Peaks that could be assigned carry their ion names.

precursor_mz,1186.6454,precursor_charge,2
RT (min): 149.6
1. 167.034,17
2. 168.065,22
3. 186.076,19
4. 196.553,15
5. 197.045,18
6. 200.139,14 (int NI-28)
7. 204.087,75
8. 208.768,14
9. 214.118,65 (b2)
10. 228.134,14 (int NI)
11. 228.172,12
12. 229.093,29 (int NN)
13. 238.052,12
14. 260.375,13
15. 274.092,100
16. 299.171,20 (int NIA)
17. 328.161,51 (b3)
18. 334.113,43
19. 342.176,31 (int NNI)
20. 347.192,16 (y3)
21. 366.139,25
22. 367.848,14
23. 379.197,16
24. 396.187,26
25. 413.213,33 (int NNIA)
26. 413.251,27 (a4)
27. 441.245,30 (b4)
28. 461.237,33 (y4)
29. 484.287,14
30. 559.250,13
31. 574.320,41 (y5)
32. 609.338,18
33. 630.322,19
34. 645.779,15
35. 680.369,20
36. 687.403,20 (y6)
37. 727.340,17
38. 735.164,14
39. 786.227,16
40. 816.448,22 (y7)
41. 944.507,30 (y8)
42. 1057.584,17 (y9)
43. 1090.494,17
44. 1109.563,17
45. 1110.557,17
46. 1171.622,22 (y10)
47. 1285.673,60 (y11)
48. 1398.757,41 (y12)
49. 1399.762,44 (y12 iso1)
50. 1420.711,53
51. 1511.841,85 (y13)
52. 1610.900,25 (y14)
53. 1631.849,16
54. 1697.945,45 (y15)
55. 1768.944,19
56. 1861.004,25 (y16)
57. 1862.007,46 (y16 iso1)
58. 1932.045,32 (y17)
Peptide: VNNIAYSVLINNLQELLNAEK
Reliability: 99%
PTMs: none
Molecular formula: C105H174N28O34
Mass error: +0.6 ppm
Bonds covered: 17 of 20
Source protein: Carboxypeptidase A4 (CPA2, A0A671TW43)
Residues: 114-134
Species: Sparus aurata

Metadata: The origin of the sample is Sparus aurata. Liver proteins extracted in urea/thiourea/CHAPS, cleaned up, SP3 digestion with Trypsin/LysC; 500 ng peptides on nanoLC (50 cm C18 EASY-Spray) coupled to Q Exactive, positive-mode DDA top-10 HCD, label-free. Sample conditions: material: liver; trial: hypoxia; time: 48 h. Peptides were produced with trypsin as the protease. The instrument in this experiment was Q Exactive.